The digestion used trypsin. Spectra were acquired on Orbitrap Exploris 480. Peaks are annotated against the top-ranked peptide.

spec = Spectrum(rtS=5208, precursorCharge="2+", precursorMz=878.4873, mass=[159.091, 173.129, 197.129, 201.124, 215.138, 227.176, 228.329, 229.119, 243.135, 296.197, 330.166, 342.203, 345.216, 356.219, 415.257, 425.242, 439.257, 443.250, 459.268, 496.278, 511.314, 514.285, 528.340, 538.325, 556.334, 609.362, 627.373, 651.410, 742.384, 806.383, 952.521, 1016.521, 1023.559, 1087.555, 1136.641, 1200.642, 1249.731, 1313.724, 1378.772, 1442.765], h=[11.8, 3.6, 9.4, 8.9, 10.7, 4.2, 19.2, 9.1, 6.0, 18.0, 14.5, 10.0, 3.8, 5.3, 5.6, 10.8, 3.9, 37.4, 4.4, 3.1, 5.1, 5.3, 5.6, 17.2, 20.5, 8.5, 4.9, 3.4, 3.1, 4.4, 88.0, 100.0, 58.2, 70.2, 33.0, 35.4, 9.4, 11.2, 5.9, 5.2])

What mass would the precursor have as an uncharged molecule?
Applying (m/z − 1.00728) × 2 yields 1754.960 Da.

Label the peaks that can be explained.
459.27 -> y4 | 806.38 -> y7 | 1016.52 -> y9 | 1087.56 -> y10 | 1200.64 -> y11 | 1313.72 -> y12 | 1442.77 -> y13 | 215.14 -> b2 | 443.25 -> b4 | 556.33 -> b5 | 742.38 -> y7-CH4SO | 952.52 -> y9-CH4SO | 1023.56 -> y10-CH4SO | 1136.64 -> y11-CH4SO | 1249.73 -> y12-CH4SO | 1378.77 -> y13-CH4SO | 197.13 -> b2-H2O | 296.20 -> b3-H2O | 425.24 -> b4-H2O | 538.33 -> b5-H2O | 651.41 -> b6-H2O | 415.26 -> a4 | 528.34 -> a5 | 173.13 -> int TV-CO | 201.12 -> int TV | 227.18 -> int LI | 229.12 -> int VE | 243.14 -> int EL | 330.17 -> int TVE | 342.20 -> int VEL | 356.22 -> int ELI

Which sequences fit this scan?
ITVELIAPIAM(+15.99)ENGLR
ID confidence: firm, 99%